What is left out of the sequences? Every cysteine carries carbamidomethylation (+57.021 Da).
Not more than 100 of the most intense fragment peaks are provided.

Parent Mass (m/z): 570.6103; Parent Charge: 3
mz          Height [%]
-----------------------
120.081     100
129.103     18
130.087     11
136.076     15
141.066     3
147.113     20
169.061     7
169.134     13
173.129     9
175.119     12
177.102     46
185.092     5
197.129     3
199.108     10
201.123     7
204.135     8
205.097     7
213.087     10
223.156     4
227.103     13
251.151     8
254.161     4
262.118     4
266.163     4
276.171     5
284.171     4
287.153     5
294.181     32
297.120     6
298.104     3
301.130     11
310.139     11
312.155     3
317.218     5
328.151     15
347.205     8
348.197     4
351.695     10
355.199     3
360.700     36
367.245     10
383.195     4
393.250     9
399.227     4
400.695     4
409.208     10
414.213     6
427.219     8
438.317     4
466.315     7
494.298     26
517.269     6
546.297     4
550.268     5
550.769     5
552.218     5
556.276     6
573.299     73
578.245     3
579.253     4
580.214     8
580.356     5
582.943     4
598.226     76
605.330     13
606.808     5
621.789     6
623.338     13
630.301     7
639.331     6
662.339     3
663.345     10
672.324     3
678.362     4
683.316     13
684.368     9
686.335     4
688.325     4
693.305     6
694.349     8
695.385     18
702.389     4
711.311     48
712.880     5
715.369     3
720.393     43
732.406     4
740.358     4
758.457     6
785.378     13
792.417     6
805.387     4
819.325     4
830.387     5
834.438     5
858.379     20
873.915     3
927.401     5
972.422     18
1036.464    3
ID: EGEYHLFNPETVFK
Confidence in the match: very high
Modified residues: none | Molecular formula: C80H112N18O24 | Calculated monoisotopic mass: 1708.8097 Da | Backbone bonds with an ion: 7 of 13 | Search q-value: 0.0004 | Protein match: Glutamate synthase [NADPH] large chain (gltB, P96218) | Residues: 815-828 | Protein's organism: Mycobacterium tuberculosis | Stretches of unproven order: E1-F7
Fragment matches: y1 147.113, y2 294.181, y3 393.250, y3++ 197.129, y4 494.298, y5 623.338, y6 720.393, y6++ 360.700, y7 834.438, y1-H2O 129.103, y1-NH3 130.087, y2-H2O 276.171, y5-H2O 605.330, y6-H2O 702.389, y6-H2O++ 351.695, y7-NH3++ 409.208, b2-H2O 169.061, b3-H2O 298.104, b5-H2O 598.226, b6-H2O 711.311, b7-H2O 858.379, b8-H2O 972.422, internal-TV-CO 173.129, internal-PE-CO 199.108, internal-TV 201.123, internal-HL-CO 223.156, internal-PE 227.103, internal-HL 251.151, internal-FN 262.118, internal-YH 301.130, internal-PET-H2O 310.139, internal-PET 328.151, internal-TVF 348.197, internal-YHL 414.213, internal-PETV 427.219, imm F 120.081, imm Y 136.076

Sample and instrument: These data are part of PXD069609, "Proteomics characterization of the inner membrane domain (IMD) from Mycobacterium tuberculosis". Source organism: Mycobacterium tuberculosis TBR27. Conditions of this sample: material: inner membrane domain fraction; medium: Middlebrook 7H9 with OADC. Protease used: trypsin. Measured on Q Exactive.